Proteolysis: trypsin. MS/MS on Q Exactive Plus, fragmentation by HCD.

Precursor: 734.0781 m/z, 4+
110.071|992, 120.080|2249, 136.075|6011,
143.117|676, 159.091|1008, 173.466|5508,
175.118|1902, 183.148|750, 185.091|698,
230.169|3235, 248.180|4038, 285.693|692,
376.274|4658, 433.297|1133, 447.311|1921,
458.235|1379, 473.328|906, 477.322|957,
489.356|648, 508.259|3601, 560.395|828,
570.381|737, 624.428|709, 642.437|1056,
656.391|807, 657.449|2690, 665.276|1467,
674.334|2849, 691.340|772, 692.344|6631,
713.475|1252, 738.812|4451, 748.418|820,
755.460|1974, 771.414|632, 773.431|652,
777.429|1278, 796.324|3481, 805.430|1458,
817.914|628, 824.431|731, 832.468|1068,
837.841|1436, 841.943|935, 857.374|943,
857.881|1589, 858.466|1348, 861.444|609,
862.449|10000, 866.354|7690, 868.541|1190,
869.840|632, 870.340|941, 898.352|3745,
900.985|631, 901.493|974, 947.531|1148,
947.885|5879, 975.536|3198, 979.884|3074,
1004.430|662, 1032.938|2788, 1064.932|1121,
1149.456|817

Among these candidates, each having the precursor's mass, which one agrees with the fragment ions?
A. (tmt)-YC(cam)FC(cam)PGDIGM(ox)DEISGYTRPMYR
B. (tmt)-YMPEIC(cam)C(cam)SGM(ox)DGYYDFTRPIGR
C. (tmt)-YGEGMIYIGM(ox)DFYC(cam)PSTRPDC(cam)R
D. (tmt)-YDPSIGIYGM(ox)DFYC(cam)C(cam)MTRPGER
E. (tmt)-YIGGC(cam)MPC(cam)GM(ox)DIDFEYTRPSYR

Option D.

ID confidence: 99%
Fragment matches: 120.080 imm(F) | 136.075 imm(Y) | 175.118 y1 | 185.091 internal-PS | 230.169 cleaved tag | 458.235 y4 | 508.259 b2 | 665.276 y10++ | 674.334 b4-H2O | 692.344 b4 | 738.812 y11++ | 777.429 a5 | 796.324 y12++ | 805.430 b5 | 837.841 y13-CH4SO++ | 862.449 b6 | 866.354 y14-CH4SO++ | 869.840 y13++ | 870.340 y13++ isotope | 898.352 y14++ | 947.885 y15-CH4SO++ | 975.536 b7 | 979.884 y15++ | 1032.938 y17-CH4SO++ | 1064.932 y17++ | 1149.456 y9-NH3